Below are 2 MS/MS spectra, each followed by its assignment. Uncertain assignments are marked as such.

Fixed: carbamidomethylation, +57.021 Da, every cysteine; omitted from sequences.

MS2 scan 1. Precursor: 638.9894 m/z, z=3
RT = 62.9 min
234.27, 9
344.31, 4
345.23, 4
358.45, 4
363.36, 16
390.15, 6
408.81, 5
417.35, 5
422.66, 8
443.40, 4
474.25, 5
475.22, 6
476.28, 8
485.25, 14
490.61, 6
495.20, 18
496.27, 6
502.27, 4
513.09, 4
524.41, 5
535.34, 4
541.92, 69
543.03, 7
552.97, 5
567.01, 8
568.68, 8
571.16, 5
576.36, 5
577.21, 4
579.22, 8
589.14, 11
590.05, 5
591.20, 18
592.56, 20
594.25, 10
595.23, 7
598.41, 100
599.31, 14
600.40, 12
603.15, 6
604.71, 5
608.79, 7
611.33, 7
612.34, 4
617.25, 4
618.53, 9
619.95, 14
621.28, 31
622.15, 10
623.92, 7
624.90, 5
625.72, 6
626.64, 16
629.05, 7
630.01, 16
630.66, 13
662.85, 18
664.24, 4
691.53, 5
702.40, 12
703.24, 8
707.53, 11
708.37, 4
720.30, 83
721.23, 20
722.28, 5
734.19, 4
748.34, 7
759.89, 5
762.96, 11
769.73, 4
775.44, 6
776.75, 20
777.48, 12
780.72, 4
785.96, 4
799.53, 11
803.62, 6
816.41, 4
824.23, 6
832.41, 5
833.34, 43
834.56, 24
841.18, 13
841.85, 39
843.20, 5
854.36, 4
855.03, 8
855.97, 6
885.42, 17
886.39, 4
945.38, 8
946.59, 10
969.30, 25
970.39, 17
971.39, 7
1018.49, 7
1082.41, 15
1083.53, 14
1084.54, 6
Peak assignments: 598.41 b10^2, 720.30 y6, 541.92 b9^2, 833.34 y7, 969.30 b8, 721.23 y6+i, 591.20 y5, 662.85 b11^2, 970.39 b8+i, 1082.41 b9, 485.25 b8^2, 594.25 y10^2, 946.59 y8, 476.28 b8-H2O^2
Call: DEILQEQILIETEGER (probable)
Modifications: none | Theoretical neutral mass: 1913.9582 Da | Order not shown by the fragments: D1-E6, Q7-I8, T12-R16

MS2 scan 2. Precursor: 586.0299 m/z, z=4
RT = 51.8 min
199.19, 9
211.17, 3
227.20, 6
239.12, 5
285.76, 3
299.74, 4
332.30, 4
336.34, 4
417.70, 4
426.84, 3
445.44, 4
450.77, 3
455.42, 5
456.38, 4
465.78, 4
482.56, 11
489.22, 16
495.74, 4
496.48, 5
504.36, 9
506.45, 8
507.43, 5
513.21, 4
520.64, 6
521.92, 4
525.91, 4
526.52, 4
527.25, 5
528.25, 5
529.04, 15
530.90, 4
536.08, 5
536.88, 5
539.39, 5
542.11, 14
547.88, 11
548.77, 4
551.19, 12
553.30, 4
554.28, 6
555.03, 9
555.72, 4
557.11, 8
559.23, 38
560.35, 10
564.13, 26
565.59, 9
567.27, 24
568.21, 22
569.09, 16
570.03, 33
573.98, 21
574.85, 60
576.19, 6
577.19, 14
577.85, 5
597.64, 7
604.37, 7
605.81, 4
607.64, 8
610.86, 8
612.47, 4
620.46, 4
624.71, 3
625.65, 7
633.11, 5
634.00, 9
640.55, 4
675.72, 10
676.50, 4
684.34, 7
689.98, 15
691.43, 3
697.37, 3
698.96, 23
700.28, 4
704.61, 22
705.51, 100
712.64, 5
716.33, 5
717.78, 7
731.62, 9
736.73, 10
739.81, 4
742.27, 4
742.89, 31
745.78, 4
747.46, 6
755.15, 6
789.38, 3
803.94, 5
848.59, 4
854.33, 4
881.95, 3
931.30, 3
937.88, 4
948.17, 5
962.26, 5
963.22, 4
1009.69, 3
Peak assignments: none
Call: unknown

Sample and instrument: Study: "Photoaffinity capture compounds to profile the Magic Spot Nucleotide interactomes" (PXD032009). Species listed for the study: Escherichia coli and Salmonella enterica subsp. enterica serovar Typhimurium. Trifunctional photoaffinity capture compounds carrying Magic Spot Nucleotides (ppGpp, pppGpp, pGpp, ppApp) were used to pull down interacting proteins from Escherichia coli and Salmonella typhimurium lysates. Pull-downs were compared with a competition control containing excess free nucleotide to identify putative receptors in cytosolic and membrane fractions. Cleaved with trypsin. Low-resolution MS/MS; allow 0.5 m/z on fragment masses.